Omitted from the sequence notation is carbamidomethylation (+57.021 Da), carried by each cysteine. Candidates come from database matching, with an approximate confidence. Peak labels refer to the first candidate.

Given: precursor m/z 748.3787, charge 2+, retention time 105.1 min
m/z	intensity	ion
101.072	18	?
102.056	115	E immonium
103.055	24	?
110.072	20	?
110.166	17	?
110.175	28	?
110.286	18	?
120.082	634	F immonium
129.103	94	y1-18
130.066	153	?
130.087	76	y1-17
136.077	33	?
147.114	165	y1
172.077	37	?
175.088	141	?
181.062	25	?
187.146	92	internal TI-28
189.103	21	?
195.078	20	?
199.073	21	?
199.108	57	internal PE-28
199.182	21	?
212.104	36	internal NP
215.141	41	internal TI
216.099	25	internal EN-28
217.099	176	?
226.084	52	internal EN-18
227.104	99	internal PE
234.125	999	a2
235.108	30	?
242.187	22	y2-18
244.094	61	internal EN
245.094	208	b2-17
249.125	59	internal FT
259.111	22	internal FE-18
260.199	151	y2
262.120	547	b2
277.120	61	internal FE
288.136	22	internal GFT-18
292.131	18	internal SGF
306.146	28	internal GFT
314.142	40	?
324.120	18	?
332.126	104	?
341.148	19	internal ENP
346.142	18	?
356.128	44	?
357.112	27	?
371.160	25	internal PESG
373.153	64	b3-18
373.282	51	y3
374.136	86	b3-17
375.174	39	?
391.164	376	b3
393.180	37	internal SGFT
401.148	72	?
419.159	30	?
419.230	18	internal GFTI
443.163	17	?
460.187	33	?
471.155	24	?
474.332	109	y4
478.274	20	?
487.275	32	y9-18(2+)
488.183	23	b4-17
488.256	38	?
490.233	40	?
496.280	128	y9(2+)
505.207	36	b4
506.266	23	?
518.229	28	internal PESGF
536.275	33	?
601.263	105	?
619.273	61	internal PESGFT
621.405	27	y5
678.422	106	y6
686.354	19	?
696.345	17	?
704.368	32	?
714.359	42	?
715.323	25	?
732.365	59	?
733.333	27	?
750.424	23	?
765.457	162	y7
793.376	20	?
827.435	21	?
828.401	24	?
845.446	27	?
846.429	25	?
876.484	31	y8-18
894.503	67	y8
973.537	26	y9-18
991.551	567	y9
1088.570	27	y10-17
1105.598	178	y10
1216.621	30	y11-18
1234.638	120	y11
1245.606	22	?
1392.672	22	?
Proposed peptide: NFENPESGFTILK
Confidence in the match: 0.99
Calculated mass: 1494.7355 Da; Mass error: +4.9 ppm; Share of listed intensity explained: 76%; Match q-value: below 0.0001; Source protein: Mitochondrial thiamine pyrophosphate carrier 1 (YHM1, A0A1D8PPR4); Residues: 246-258; Precursor neutral mass: 1494.743 Da; Order taken from the database: N1-F2

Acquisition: Source organism: Candida albicans. Conditions of this sample: material: isolated mitochondria; extract: FASP trypsin digest. Digested with trypsin. The instrument in this experiment was LTQ Orbitrap Elite; ions were fragmented by HCD.